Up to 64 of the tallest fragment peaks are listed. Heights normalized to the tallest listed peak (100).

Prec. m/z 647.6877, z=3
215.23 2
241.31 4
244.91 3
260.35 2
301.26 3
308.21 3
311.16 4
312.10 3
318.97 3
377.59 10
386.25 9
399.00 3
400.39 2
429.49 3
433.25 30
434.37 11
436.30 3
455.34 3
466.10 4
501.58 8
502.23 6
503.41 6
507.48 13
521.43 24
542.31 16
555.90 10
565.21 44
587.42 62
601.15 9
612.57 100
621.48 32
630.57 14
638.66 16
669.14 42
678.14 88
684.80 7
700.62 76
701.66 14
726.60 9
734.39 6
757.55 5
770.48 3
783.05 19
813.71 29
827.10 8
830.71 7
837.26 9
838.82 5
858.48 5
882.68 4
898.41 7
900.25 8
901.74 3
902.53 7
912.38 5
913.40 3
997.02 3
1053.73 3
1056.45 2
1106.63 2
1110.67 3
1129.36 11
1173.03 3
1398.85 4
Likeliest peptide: C(+57.02)RPDQLTGLSLLPLSE(+14.02)K 0.85
Monoisotopic mass: 1940.0401 Da | Precursor error: +0.6 ppm | Intensity explained: 68% | Backbone bonds with an ion: 10 of 16 | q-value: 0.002 | Protein: Plectin (PLEC, Q15149) | Location: 3336-3352 | Observed mass: 1940.041 Da | Stretches of unproven order: C1-L6, S15-E16
Explained peaks: 612.57 b(11)-H2O++ | 678.14 b(12)++ | 700.62 y(6) | 587.42 y(5) | 565.21 b(10)++ | 669.14 b(12)-H2O++ | 621.48 b(11)++ | 813.71 y(7) | 521.43 b(9)++ | 783.05 b(14)++ | 701.66 y(6) iso1 | 507.48 y(9)++ | 377.59 y(3) | 555.90 b(10)-H2O++ | 726.60 b(13)++ | 898.41 b(16)++ | 1053.73 y(10)-NH3 | 770.48 b(6) | 436.30 b(7)++ | 1110.67 b(10)-H2O

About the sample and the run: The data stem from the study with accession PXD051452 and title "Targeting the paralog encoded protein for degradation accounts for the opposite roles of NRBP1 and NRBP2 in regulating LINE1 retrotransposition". Species: Homo sapiens. Experimental condition: strain: MCF-7; material: cells; extract: immunoprecipitate, in-gel trypsin digest. Protease used: trypsin. The fragment scans are low resolution (about ±0.5 m/z).